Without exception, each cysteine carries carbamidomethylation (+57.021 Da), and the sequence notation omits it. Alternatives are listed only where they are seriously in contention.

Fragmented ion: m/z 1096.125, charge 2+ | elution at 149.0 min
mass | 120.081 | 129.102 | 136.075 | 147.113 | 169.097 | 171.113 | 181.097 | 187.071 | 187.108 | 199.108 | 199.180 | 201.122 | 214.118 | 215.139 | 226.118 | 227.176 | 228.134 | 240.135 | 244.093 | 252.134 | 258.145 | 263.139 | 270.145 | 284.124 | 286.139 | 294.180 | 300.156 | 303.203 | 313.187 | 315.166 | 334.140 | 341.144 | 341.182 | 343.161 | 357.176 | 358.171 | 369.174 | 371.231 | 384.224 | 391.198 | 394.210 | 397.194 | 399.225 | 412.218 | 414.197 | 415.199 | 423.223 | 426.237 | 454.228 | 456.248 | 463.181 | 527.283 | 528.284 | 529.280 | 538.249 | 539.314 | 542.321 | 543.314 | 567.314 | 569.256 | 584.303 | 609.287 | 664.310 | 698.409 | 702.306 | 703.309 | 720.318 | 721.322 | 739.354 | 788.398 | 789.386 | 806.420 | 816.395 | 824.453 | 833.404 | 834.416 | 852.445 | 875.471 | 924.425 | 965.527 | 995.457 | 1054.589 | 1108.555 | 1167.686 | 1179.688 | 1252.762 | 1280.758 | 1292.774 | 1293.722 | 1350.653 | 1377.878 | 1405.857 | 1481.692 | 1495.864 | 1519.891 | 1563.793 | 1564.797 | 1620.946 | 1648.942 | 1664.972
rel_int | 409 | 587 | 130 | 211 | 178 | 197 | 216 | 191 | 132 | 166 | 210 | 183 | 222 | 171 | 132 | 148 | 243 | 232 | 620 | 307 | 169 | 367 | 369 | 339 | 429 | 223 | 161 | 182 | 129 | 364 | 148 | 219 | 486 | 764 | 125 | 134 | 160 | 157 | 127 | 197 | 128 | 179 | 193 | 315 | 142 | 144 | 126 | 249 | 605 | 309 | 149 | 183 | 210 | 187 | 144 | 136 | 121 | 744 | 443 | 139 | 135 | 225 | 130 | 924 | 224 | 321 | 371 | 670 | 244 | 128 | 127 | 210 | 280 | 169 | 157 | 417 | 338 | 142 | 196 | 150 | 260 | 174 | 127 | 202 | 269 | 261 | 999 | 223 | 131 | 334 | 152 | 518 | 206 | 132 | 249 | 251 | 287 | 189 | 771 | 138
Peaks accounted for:
ion	m/z
b2	187.071
b3	244.093
a4	315.166
b4	343.161
b5	456.248
b6	527.283
y6	543.314
b7	584.303
b12	1179.688
b13	1292.774
b14	1405.857
b15	1519.891
a16	1620.946
b16	1648.942
y16	1664.972
Peptide: DAGVIAGLNVLRIINEPTAAAI
Confidence: 0.99
Calculated mass: 2190.2372 Da; Share of listed intensity explained: 21%

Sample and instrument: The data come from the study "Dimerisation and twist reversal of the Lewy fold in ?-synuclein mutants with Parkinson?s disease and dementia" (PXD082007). This sample is of Homo sapiens origin. Conditions of this sample: material: brain; extract: sarkosyl-insoluble fraction; method: label-free LC-MS/MS, Q Exactive Plus. The proteins underwent trypsin digestion. MS2 fragmentation method: HCD.